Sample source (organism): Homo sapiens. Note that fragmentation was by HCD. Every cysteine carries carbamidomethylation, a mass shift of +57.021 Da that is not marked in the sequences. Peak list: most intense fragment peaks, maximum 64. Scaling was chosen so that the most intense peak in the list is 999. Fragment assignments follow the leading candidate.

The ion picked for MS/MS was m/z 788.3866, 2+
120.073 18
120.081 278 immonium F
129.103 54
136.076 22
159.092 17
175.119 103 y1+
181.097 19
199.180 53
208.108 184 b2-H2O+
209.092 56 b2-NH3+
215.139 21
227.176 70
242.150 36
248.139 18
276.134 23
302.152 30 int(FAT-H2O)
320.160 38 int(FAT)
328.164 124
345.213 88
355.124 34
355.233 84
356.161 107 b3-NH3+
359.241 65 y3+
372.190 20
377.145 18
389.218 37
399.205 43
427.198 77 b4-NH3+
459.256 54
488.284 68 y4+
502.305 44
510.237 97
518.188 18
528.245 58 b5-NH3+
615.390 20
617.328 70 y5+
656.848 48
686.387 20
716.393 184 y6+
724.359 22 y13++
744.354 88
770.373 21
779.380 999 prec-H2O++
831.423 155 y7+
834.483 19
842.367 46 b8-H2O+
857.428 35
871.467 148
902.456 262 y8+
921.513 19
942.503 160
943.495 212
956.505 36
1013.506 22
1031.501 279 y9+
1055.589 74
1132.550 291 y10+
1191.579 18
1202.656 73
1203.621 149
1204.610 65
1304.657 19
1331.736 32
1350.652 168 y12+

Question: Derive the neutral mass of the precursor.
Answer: Using (m/z − 1.00728) × 2, the mass is 1574.759 Da.

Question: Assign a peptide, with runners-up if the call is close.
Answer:
  QPFATEADVEEALR	very high, 99%

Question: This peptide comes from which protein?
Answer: DNA replication licensing factor MCM5 (MCM5, P33992), residues 629 to 642.

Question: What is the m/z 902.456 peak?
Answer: The peak at m/z 902.456 comes from y8+, that is, the last 8 residues (ADVEEALR), charge 1+.

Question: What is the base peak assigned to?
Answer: m/z 779.380 is identified as prec-H2O++, representing the whole peptide after loss of water.